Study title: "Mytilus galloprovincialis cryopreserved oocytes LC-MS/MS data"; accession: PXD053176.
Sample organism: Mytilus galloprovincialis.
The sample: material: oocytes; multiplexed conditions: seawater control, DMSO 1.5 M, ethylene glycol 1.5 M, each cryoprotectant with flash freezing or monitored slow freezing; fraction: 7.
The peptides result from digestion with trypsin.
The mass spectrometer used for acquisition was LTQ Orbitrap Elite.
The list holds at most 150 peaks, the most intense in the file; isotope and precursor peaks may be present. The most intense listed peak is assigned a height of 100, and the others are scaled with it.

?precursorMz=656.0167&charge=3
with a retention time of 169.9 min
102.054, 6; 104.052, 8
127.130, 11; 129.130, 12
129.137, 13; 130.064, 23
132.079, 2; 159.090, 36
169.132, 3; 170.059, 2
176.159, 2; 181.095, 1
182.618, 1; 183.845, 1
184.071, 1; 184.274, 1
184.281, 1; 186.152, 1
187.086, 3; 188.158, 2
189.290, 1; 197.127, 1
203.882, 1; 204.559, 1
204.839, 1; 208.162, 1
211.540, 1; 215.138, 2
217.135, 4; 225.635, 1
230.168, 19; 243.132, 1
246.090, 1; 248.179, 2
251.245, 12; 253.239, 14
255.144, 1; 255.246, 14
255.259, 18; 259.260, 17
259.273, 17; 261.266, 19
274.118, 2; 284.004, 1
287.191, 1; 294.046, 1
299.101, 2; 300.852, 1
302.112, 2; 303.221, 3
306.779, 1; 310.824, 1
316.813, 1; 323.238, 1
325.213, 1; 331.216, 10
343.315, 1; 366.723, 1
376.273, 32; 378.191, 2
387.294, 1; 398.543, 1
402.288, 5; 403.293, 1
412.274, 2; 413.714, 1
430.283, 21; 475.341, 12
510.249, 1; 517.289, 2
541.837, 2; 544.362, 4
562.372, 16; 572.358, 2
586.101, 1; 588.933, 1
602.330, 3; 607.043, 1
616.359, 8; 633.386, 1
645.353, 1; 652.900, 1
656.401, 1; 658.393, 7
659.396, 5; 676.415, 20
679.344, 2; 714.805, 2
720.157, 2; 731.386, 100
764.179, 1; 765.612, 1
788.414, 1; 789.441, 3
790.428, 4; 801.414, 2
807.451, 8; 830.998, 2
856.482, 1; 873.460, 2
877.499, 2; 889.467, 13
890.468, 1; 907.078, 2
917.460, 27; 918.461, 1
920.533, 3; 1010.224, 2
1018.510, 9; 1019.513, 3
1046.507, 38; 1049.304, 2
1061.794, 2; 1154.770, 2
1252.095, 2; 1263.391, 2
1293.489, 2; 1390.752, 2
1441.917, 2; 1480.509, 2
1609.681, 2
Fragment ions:
- y1 +K(tmt), 376.273
- y2 +V, 475.341
- y3 +S, 562.372
- y4 +N, 676.415
- y5 +M, 807.451
- y6 +L, 920.533
- b1 +(tmt)-T, 331.216
- b2 +V, 430.283
- b3 +W, 616.359
- b4 +D, 731.386
- b5 +W, 917.460
- b6 +E, 1046.507
- y3-H2O, 544.362
- y5-H2O, 789.441
- y5-NH3, 790.428
- b2-H2O, 412.274
- a1, 303.221
- a2, 402.288
- a5, 889.467
- a6, 1018.510
- int(EL-CO), 215.138
- int(EL), 243.132
- int(MN), 246.090
- int(WD-CO), 274.118
- int(WD), 302.112
- Imm-E, 102.054
- Imm-M, 104.052
- Imm-W, 159.090
- cleaved tag, 230.168
- reporter, 127.130
- reporter, 129.130
- reporter, 129.137
- a2 isotope, 403.293
- a5 isotope, 890.468
- b5 isotope, 918.461
- a6 isotope, 1019.513
Best match: (tmt)-TVWDWELMNSVK(tmt)
P(correct): 99%
Mass error: -7.8 ppm | Backbone bonds with an ion: 11 of 11 | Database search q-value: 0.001 | Observed mass: 1965.028 Da | Order not fixed by the main ion series: none